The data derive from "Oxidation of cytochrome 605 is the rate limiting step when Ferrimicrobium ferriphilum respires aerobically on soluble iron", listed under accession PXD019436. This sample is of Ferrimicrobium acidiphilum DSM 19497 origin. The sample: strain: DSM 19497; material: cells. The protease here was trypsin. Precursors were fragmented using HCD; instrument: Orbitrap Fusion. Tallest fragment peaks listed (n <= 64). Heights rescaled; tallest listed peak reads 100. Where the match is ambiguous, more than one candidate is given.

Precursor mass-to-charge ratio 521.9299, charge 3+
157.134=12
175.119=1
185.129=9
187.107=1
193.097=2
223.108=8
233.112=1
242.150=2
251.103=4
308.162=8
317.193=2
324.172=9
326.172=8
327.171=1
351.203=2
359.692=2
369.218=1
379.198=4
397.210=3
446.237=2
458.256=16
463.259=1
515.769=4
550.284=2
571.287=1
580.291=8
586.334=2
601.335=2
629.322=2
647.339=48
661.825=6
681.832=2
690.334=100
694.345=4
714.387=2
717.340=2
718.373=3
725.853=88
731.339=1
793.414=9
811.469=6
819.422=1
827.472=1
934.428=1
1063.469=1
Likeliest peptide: IAGYEDLRAEQ[Deamidated]AAR (0.98)
Elemental formula: C66H106N20O24
Monoisotopic mass: 1562.7689 Da
Precursor mass error: -0.6 ppm
Share of listed intensity explained: 64%
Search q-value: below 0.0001
Ions assigned:
157.134=12 = a2
175.119=1 = y1
185.129=9 = b2
187.107=1 = ?
193.097=2 = ?
223.108=8 = ?
233.112=1 = ?
242.150=2 = b3
251.103=4 = ?
308.162=8 = ?
317.193=2 = y3
324.172=9 = ?
326.172=8 = ?
327.171=1 = ?
351.203=2 = ?
359.692=2 = ?
369.218=1 = ?
379.198=4 = ?
397.210=3 = ?
446.237=2 = y4
458.256=16 = y8(2+)
463.259=1 = ?
515.769=4 = y9(2+)
550.284=2 = ?
571.287=1 = y10-H2O(2+)
580.291=8 = y10(2+)
586.334=2 = ?
601.335=2 = ?
629.322=2 = ?
647.339=48 = ?
661.825=6 = y11(2+)
681.832=2 = ?
690.334=100 = y12(2+)
694.345=4 = ?
714.387=2 = ?
717.340=2 = y13-NH3(2+)
718.373=3 = ?
725.853=88 = y13(2+)
731.339=1 = ?
793.414=9 = ?
811.469=6 = ?
819.422=1 = ?
827.472=1 = ?
934.428=1 = ?
1063.469=1 = ?